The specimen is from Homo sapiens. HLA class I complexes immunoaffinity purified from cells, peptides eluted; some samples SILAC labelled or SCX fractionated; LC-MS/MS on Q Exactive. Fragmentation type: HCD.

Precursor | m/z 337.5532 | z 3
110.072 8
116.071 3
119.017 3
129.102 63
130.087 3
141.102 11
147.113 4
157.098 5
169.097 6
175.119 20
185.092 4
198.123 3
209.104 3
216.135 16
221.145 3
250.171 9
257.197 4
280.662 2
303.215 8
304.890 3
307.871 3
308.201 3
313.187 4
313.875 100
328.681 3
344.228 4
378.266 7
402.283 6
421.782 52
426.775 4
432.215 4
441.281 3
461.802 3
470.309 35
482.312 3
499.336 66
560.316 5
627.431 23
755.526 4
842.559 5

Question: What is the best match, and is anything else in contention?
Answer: APSKKPVKR
Est. probability: 0.99

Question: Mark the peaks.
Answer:
175.12: y1 +R
303.22: y2 +K
402.28: y3 +V
499.34: y4 +P
250.17: y4^2
627.43: y5 +K
755.53: y6 +K
378.27: y6^2
842.56: y7 +S
421.78: y7^2
470.31: y8^2 +P
313.88: y8^3
169.10: b2 +AP
482.31: y4-NH3
141.10: a2
157.10: PS-CO internal
185.09: PS internal
198.12: SK-H2O internal
216.14: SK internal
257.20: KK internal
313.19: PSK internal
344.23: SKK internal
441.28: PSKK internal